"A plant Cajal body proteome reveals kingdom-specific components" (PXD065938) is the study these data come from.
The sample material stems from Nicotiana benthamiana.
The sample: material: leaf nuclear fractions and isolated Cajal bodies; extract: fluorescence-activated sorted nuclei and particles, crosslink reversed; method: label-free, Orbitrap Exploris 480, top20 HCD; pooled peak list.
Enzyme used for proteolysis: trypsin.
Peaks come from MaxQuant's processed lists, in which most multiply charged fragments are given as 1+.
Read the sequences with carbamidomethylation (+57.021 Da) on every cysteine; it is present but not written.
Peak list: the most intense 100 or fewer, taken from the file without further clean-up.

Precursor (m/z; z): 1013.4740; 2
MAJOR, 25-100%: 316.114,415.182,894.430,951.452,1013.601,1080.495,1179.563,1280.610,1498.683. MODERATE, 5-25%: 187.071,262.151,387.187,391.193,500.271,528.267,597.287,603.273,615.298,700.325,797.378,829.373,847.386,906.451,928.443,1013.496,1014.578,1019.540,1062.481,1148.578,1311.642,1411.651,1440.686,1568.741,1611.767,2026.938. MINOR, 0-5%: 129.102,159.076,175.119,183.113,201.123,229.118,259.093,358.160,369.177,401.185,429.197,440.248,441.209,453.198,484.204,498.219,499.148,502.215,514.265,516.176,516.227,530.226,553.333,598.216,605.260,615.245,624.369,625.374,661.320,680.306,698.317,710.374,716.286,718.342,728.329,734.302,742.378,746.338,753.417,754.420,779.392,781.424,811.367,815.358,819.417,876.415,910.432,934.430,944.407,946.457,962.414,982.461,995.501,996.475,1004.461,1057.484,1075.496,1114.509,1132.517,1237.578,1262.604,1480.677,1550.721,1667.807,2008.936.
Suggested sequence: GEEVISMTVEGPPPPDESR
Match confidence: 99%
Other contenders: none
Modified residues: none
Chemical formula: C85H136N22O33S
Monoisotopic mass: 2024.9361 Da
Precursor mass error: -1.3 ppm
Cleavages seen: 16 of 18
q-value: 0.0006
Measured neutral mass: 2024.933 Da
Fragment ions:
y1	175.119
y2	262.151
y3	391.193
y5	603.273
y6	700.325
y7	797.378
y8	894.430
y9	951.452
y10	1080.495
y11	1179.563
y12	1280.610
y13	1411.651
y14	1498.683
y15	1611.767
b2	187.071
b3	316.114
b4	415.182
b5	528.267
b6	615.298
b7	746.338
b8	847.386
b9	946.457
b10	1075.496
b11	1132.517
y8-H2O	876.415
y9-NH3	934.430
y10-H2O	1062.481
y12-H2O	1262.604
y14-H2O	1480.677
b6-H2O	597.287
b7-H2O	728.329
b8-H2O	829.373
b9-H2O	928.443
b10-H2O	1057.484
b11-H2O	1114.509
a2	159.076
a4	387.187
a5	500.271
a7	718.342
precursor-H2O^2	1004.461
IS-H2O internal	183.113
IS internal	201.123
EV internal	229.118
EE internal	259.093
EEV internal	358.160